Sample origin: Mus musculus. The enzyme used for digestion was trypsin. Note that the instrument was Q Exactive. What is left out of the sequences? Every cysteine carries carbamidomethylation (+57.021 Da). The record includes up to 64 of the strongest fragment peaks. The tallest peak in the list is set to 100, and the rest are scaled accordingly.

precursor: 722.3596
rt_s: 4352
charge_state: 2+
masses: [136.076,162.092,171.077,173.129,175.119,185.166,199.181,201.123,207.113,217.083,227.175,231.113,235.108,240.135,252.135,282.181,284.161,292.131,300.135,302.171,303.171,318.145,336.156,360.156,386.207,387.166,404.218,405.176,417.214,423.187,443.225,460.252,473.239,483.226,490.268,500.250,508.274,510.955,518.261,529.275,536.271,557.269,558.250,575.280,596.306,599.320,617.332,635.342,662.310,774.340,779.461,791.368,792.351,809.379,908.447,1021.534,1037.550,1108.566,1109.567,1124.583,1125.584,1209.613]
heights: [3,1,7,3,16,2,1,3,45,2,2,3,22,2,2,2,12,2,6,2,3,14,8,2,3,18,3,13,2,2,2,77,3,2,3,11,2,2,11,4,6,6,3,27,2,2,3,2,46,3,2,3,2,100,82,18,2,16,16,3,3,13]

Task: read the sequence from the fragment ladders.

Precursor neutral mass is 1442.705 Da (m/z 722.3596, charge state 2+).

y series (read from the C-terminus; start 19.018, water plus a proton):
y1 175.119: +156.101 = R
y(n) 460.252: +285.133 = possibly E + R, or V + W (order not shown)
y(n) 575.280: +115.028 = tentatively D
y(n) 662.310: +87.030 = S
y(n) 809.379: +147.069 = F
y(n) 908.447: +99.068 = V
y(n) 1021.534: +113.087 = L/I
y(n) 1108.566: +87.032 = S
y(n) 1209.613: +101.047 = T
Beyond the last y ion, up to the whole peptide (MH+): 234.10 = possibly A + Y, or F + S, or H + P (order not shown)

b series, read from the N-terminus, beginning at a proton (1.007):
b2 235.108: +234.101 = possibly A + Y, or F + S, or H + P (order not shown)
b3 336.156: +101.048 = T
b4 423.187: +87.031 = S
b5 536.271: +113.084 = L/I
b6 635.342: +99.071 = V

Result: {234.101}TSLVFS{115.028}{285.133}R, incomplete where a mass is shown. Mass does not tell L from I, so L stands for either.

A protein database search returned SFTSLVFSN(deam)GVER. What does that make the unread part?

234.101 = SF (calculated 234.100)
115.028 = N(deam) (calculated 115.027)
285.133 = GVE (calculated 285.132)
The peptide's calculated mass is 1442.704 Da.

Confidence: 0.99
Annotation: {"173.129": "SL-28 internal", "175.119": "y1", "201.123": "SL internal", "207.113": "a2", "235.108": "b2", "284.161": "TSL-18 internal", "302.171": "TSL internal", "318.145": "b3-18", "336.156": "b3", "386.207": "y3-17", "405.176": "b4-18", "423.187": "b4", "443.225": "y4-17", "460.252": "y4", "508.274": "a5", "518.261": "b5-18", "536.271": "b5", "557.269": "y5-18", "558.250": "y5-17", "575.280": "y5", "596.306": "y11-18^2+", "617.332": "b6-18", "635.342": "b6", "662.310": "y6", "791.368": "y7-18", "792.351": "y7-17", "809.379": "y7", "908.447": "y8", "1021.534": "y9", "1108.566": "y10", "1109.567": "y10 iso1", "1209.613": "y11"}